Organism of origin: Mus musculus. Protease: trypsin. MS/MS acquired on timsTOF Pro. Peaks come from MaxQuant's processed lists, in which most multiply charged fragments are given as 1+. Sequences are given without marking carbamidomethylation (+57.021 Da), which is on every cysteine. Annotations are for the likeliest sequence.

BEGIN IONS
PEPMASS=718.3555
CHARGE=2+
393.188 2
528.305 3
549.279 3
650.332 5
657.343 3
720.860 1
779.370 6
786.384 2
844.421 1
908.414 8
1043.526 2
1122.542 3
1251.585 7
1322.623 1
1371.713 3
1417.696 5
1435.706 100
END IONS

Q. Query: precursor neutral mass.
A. Evaluating 2 × (m/z − 1.00728) gives 1434.696 Da.

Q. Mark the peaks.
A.
393.19,y3
528.31,b4
549.28,y5
650.33,y6
657.34,b5
779.37,y7
786.38,b6
908.41,y8
1043.53,b9
1122.54,y9
1251.59,y10
1322.62,y11
1435.71,p

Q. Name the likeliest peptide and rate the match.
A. LAEK(+86.04)EETGVAM(+15.99)R 90%

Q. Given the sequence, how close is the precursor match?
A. Computed m/z 718.3585, giving -4.2 ppm error.